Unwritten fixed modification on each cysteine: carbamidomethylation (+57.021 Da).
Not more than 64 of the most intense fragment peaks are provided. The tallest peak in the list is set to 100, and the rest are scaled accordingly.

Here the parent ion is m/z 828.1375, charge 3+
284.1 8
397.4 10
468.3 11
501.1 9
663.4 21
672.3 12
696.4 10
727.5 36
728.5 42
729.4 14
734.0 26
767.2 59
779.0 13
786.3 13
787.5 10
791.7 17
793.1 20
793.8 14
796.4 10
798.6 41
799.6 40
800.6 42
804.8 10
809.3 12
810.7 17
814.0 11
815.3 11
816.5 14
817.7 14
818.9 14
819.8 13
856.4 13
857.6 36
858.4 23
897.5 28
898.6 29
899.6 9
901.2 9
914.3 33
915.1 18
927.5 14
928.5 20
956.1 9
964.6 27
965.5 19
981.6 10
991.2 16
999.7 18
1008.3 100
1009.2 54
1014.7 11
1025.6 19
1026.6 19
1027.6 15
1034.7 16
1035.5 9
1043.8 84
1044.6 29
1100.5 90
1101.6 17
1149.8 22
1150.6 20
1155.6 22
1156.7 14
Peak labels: 672.3 -> y(6), 786.3 -> y(7), 1014.7 -> y(9), 857.6 -> y(16)++, 914.3 -> y(17)++, 964.6 -> y(18)++, 1008.3 -> y(19)++, 1043.8 -> y(20)++, 1100.5 -> y(21)++, 734.0 -> y(21)+++, 1149.8 -> y(22)++, 767.2 -> y(22)+++, 284.1 -> b(3), 397.4 -> b(4), 468.3 -> b(5)
Match: ALVLASTLDQATGKVLDNNKSPAR
Conf.: 99%
Chemical formula: C106H184N32O36 | Monoisotopic mass: 2481.3551 Da | Explained intensity: 37% | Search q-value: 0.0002

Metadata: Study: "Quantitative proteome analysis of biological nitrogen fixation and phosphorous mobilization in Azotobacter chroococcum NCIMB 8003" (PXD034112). Cells washed in phosphate buffer, sonicated, proteins precipitated with 2D Clean-Up kit, resuspended in urea buffer; label-free LC-MS/MS on Orbitrap Fusion. The sample: organism: Azotobacter chroococcum; strain: NCIMB 8003; material: cells. Digest: trypsin. Spectra from Orbitrap Fusion, fragmentation method CID. Fragments were measured at unit resolution, so match them within 0.5 m/z.